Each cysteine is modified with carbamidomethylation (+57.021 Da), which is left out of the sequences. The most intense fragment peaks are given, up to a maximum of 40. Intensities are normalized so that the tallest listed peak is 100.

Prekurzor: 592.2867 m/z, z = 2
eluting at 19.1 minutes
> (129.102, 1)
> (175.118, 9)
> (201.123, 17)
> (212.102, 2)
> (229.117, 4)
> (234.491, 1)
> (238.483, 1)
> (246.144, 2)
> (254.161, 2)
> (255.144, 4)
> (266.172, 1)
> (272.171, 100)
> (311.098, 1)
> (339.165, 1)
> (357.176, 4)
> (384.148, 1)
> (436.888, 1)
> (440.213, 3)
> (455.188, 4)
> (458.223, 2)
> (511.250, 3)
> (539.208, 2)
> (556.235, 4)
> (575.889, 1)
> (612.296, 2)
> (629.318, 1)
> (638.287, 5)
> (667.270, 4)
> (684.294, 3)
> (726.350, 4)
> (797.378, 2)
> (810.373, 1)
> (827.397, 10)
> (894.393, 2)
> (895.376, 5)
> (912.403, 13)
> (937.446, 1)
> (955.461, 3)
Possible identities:
* (pyro)-QEKDKDNAPR (90%)
Mods: cyclisation to pyroglutamate on the N-terminus | Elemental formula: C48H78N16O19 | Theoretical neutral mass: 1182.5629 Da | Precursor mass error: -3.4 ppm | Share of listed intensity explained: 60% | Bonds covered: 3 of 9 | Taxon: Flavobacterium johnsoniae | Order not shown by the fragments: Q1-K5, D6-A8
Assigned peaks: 175.118 = y1; 254.161 = y2-H2O; 255.144 = y2-NH3; 272.171 = y2; 612.296 = b5; 797.378 = y7-H2O; 894.393 = b8-H2O; 895.376 = b8-NH3; 912.403 = b8

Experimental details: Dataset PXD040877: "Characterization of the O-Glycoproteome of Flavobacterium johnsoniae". Sample: Flavobacterium johnsoniae UW101. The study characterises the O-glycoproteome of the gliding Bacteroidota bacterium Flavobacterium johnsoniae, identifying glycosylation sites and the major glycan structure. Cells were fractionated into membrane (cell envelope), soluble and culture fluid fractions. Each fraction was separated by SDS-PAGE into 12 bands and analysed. Peptides were produced with trypsin as the protease. Mass spectrometer used: Orbitrap Fusion Lumos.